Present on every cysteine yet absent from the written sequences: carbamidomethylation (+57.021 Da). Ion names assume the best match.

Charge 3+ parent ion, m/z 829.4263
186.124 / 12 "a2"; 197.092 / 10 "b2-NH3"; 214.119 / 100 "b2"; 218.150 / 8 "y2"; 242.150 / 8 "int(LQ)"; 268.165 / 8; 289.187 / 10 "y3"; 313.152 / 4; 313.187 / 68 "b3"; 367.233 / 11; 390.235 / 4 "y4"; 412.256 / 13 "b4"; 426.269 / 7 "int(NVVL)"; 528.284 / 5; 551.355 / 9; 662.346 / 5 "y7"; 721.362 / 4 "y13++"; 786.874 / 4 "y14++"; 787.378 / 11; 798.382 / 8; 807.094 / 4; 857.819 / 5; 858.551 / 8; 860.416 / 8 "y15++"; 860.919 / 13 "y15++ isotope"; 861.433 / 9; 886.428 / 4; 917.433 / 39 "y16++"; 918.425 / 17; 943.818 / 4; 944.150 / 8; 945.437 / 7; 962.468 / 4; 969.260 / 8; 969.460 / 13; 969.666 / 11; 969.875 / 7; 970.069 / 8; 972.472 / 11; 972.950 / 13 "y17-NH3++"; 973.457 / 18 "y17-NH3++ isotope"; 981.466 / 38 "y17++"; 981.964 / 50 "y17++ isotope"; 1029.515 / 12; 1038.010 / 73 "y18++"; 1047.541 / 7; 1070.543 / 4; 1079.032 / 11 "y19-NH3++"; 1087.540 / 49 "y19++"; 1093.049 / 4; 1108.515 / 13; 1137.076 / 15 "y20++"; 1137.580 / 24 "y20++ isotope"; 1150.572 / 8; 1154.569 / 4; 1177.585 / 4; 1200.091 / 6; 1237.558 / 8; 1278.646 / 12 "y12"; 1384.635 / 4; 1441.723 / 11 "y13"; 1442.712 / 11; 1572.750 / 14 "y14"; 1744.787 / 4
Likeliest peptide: VNVVLQNFMYTMLRDSNATAAK
Match confidence: secure
Precursor mass error: +4.5 ppm | Bond coverage: 13 of 21 | Organism: Homo sapiens | Precursor neutral mass: 2485.257 Da | Residues the ladder does not order: V1-N2, T11-D15, S16-A18, A21-K22

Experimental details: Sample origin: Homo sapiens. The sample: strain: U2OS; treatment: hydroxyurea; time: 2 h; extract: His10-SUMO-2 conjugate purification (denaturing). Peptides were produced with trypsin as the protease. Fragmentation = HCD.